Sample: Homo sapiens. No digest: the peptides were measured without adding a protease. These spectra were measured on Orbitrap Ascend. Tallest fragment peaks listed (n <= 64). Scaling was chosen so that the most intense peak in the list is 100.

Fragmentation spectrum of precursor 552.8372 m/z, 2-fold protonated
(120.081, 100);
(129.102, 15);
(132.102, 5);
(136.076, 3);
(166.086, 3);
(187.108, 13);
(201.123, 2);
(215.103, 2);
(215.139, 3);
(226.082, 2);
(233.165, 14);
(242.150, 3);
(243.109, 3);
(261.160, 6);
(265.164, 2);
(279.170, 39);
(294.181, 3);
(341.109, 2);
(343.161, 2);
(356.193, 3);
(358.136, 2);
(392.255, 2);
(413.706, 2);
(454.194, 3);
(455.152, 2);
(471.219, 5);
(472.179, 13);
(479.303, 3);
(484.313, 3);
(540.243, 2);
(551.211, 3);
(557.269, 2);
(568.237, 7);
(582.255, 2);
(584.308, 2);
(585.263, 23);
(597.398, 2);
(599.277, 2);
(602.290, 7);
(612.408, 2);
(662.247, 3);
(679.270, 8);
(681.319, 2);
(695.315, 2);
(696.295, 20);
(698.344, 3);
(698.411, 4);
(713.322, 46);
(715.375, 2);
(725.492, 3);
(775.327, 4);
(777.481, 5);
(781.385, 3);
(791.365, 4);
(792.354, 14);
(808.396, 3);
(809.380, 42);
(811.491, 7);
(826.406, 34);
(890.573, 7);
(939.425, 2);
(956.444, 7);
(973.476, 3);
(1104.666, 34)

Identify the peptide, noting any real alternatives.
DVIKELLKF 0.95

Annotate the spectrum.
166.086 y1; 294.181 y2; 777.481 y6; 890.573 y7; 215.103 b2; 698.411 b6; 811.491 b7; 187.108 a2; 1104.666 precursor; 484.313 int. IKEL; 120.081 imm. F
Likely also present: NQDNLQLFL (2+), giving 132.102 y1; 243.109 b2; 279.170 y2; 358.136 b3; 392.255 y3; 472.179 b4; 585.263 b5; 713.322 b6; 826.406 b7; 973.476 b8